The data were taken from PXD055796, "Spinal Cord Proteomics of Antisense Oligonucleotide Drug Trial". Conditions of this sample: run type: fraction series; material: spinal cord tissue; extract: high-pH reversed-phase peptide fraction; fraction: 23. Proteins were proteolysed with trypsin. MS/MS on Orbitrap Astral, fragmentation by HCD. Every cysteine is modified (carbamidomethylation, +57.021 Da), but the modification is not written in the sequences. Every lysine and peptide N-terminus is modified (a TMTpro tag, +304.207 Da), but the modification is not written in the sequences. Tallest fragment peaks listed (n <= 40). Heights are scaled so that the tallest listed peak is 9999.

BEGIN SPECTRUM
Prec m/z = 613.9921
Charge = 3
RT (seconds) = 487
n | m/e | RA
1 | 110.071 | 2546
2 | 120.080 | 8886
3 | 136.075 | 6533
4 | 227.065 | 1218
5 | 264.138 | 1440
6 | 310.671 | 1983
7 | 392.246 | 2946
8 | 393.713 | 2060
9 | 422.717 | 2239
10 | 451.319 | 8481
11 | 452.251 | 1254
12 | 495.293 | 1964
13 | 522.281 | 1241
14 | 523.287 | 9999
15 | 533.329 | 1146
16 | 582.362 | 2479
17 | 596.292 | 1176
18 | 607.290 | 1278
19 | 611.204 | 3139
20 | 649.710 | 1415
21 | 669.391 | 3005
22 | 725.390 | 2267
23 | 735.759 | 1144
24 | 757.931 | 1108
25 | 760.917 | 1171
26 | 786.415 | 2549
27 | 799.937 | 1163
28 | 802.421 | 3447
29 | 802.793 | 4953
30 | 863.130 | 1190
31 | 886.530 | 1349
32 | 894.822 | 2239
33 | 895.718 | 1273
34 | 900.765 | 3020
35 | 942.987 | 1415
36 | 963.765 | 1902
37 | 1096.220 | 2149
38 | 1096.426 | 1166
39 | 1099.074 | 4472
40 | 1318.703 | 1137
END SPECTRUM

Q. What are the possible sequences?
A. SMPPSFGYSMK (prob. 99%)

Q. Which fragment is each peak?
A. 451.32 [y1], 582.36 [y2], 669.39 [y3], 392.25 [b1], 523.29 [b2], 786.42 [b5-H2O], 495.29 [a2], 120.08 [Imm-F], 136.08 [Imm-Y]

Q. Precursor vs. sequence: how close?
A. The mass error is -0.6 ppm, as the calculated m/z is 613.9925.

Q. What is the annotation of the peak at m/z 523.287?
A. The annotation at m/z 523.287 is b2, which stands for the first 2 residues (SM), charge 1+.